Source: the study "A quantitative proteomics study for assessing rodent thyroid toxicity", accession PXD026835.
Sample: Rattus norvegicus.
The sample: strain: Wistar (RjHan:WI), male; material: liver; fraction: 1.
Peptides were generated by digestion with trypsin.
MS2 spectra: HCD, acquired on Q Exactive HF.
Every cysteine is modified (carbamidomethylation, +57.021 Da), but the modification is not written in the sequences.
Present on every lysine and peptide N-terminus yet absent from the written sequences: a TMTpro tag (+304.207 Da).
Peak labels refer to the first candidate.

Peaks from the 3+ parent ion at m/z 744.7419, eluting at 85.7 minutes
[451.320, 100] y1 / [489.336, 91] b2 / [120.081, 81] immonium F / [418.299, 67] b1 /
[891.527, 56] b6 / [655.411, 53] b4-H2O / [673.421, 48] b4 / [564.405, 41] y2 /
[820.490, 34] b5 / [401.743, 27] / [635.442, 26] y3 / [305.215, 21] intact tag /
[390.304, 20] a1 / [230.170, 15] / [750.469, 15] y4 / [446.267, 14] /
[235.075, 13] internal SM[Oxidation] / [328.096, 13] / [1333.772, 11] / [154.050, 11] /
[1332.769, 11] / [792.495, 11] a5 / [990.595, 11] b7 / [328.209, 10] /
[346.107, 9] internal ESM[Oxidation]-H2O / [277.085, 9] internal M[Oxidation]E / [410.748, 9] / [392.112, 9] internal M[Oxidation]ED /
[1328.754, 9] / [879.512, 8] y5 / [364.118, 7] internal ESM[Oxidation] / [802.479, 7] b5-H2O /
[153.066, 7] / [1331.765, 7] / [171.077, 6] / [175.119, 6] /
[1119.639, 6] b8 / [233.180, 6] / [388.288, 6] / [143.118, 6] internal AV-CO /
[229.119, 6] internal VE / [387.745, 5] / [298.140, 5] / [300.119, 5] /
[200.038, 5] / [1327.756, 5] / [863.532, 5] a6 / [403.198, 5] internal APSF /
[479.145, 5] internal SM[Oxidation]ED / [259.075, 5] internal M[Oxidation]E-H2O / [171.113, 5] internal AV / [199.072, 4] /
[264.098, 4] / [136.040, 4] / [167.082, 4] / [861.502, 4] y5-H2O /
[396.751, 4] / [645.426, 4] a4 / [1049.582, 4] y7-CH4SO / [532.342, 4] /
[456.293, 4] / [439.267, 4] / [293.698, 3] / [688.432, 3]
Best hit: IAPSFAVESM[Oxidation]EDALK (0.99)
PTMs: oxidation on M10; Monoisotopic mass: 2231.2005 Da; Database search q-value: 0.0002